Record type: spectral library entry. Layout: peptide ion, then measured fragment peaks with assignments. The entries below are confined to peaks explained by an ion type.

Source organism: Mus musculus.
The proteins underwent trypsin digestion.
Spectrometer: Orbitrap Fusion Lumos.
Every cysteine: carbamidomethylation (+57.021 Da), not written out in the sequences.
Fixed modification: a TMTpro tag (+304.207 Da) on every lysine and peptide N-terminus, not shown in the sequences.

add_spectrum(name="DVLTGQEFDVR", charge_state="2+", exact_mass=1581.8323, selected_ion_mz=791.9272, mass_to_charge=np.array([101.072, 120.081, 158.093, 175.120, 186.089, 257.162, 274.189, 287.136, 305.217, 315.131, 372.189, 389.215, 400.223, 416.182, 420.244, 491.319, 519.316, 536.285, 604.402, 632.397, 665.327, 733.442, 850.408, 918.523, 951.461, 1047.566, 1064.552, 1163.612, 1309.667]), rel_int=np.array([5, 3, 6, 27, 3, 6, 100, 4, 3, 2, 2, 3, 2, 2, 20, 3, 12, 6, 2, 14, 2, 6, 6, 4, 5, 4, 6, 26, 5]), label=["immonium Q", "immonium F", "y1-17", "y1", "internal-GQ", "y2-17", "y2", "internal-TGQ", "intact tag", "internal-GQE", "y3-17", "y3", "internal-LTGQ", "internal-TGQE", "b1", "a2", "b2", "y4", "a3", "b3", "y5", "b4", "y7", "b6", "y8", "b7", "y9", "y10", "b9"])
Confidence: firm, 99%

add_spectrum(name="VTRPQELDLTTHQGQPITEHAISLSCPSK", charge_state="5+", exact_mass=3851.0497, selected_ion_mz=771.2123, mass_to_charge=np.array([101.072, 110.072, 318.207, 451.321, 520.337, 538.352, 608.676, 609.009, 622.354, 627.680, 635.407, 670.369, 670.699, 678.894, 720.917, 729.418, 729.921, 740.418, 740.749, 774.093, 779.945, 795.440, 817.112, 848.464, 882.465, 1005.045, 1082.596, 1386.762]), rel_int=np.array([9, 100, 13, 18, 5, 16, 6, 9, 25, 11, 55, 28, 46, 6, 7, 11, 11, 5, 11, 5, 20, 10, 16, 9, 15, 8, 5, 6]), label=["immonium Q", "immonium H", "y3(2+)", "y1", "y2-18", "y2", "b13(3+)", "b13(3+) isotope", "b8(2+)", "b14(3+)", "y3", "b15(3+)", "b15(3+) isotope", "b9(2+)", "b10-17(2+)", "b10(2+)", "b10(2+) isotope", "b17(3+)", "b17(3+) isotope", "b18(3+)", "b11(2+)", "y4", "b19(3+)", "b12(2+)", "y5", "b15(2+)", "y7", "y10-17"])
Confidence: good, 90%